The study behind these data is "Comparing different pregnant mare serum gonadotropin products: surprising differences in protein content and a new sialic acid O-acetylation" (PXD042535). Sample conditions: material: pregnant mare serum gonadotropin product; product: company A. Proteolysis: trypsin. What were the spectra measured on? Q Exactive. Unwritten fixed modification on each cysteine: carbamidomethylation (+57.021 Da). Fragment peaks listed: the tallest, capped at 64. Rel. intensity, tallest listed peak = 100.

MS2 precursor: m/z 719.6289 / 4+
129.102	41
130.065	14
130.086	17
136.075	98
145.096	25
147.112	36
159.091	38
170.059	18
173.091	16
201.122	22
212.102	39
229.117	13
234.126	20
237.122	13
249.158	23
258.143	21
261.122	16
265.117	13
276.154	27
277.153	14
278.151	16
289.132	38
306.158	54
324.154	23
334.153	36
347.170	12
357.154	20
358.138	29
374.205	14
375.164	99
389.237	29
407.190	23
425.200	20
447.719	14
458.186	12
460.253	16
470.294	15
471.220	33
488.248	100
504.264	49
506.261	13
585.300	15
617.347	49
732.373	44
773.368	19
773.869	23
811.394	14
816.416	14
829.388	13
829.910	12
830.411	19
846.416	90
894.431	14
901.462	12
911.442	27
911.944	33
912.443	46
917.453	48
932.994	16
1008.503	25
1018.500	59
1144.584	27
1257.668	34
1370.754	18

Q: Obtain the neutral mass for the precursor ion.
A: Take the m/z, subtract 1.00728, multiply what remains by 4, and you get 2874.486 Da.

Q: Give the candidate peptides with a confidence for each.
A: NPYLPPETVTYLKDILTANDIDIEK (0.99)

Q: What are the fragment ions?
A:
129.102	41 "y1-H2O"
130.065	14 "unknown"
130.086	17 "y1-NH3"
136.075	98 "immonium Y"
145.096	25 "TA-CO internal"
147.112	36 "y1"
159.091	38 "unknown"
170.059	18 "unknown"
173.091	16 "TA internal"
201.122	22 "TV internal"
212.102	39 "b2"
229.117	13 "DI internal"
234.126	20 "unknown"
237.122	13 "TY-CO internal"
249.158	23 "YL-CO internal"
258.143	21 "y2-H2O"
261.122	16 "PY internal"
265.117	13 "TY internal"
276.154	27 "y2"
277.153	14 "YL internal"
278.151	16 "unknown"
289.132	38 "unknown"
306.158	54 "unknown"
324.154	23 "PPE internal"
334.153	36 "unknown"
347.170	12 "a3"
357.154	20 "b3-H2O"
358.138	29 "b3-NH3"
374.205	14 "PYL internal"
375.164	99 "b3"
389.237	29 "y3"
407.190	23 "unknown"
425.200	20 "PPET internal"
447.719	14 "unknown"
458.186	12 "NDID internal"
460.253	16 "a4"
470.294	15 "LKDI internal"
471.220	33 "b4-NH3"
488.248	100 "b4"
504.264	49 "y4"
506.261	13 "unknown"
585.300	15 "b5"
617.347	49 "y5"
732.373	44 "y6"
773.368	19 "unknown"
773.869	23 "unknown"
811.394	14 "b7"
816.416	14 "b14²⁺"
829.388	13 "y7-NH3"
829.910	12 "unknown"
830.411	19 "unknown"
846.416	90 "y7"
894.431	14 "b8-H2O"
901.462	12 "unknown"
911.442	27 "unknown"
911.944	33 "unknown"
912.443	46 "b8"
917.453	48 "y8"
932.994	16 "y16²⁺"
1008.503	25 "unknown"
1018.500	59 "y9"
1144.584	27 "unknown"
1257.668	34 "unknown"
1370.754	18 "unknown"

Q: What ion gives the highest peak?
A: m/z 488.248 is identified as b4, representing the first 4 residues (NPYL), charge 1+.